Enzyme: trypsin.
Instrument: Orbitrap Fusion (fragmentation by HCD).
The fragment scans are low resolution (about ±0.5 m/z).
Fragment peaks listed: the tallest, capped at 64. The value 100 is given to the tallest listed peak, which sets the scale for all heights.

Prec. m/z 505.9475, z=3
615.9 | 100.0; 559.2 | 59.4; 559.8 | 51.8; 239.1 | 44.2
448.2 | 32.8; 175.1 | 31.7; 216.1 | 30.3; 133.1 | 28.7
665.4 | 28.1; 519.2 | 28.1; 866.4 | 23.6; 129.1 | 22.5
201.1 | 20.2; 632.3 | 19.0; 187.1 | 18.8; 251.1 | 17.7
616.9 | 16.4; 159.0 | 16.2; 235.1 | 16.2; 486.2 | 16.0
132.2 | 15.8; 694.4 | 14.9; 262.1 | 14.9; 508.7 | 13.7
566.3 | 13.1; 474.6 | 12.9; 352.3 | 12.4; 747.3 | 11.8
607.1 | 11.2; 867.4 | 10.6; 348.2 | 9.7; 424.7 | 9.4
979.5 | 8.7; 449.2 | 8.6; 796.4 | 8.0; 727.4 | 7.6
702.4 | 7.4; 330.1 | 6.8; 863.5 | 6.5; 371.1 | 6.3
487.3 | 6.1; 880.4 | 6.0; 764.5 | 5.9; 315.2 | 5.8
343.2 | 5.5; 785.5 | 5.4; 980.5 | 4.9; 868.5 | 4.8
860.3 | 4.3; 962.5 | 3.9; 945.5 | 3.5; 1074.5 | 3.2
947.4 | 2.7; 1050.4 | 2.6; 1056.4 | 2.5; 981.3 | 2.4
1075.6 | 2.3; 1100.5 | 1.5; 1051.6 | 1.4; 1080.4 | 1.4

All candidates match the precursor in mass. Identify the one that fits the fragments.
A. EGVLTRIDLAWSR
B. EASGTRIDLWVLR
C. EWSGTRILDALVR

A

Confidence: 99%
Annotated peaks:
175.1,y1+
187.1,b2+
262.1,y2+
448.2,y3+
449.2,y3+ 13C
508.7,y8++
519.2,y4+
559.2,y9++
607.1,y10-H2O++
615.9,y10++
632.3,y5+
665.4,y11++
694.4,y12++
747.3,y6+
860.3,y7+
866.4,b8-H2O+
867.4,b8-H2O+ 13C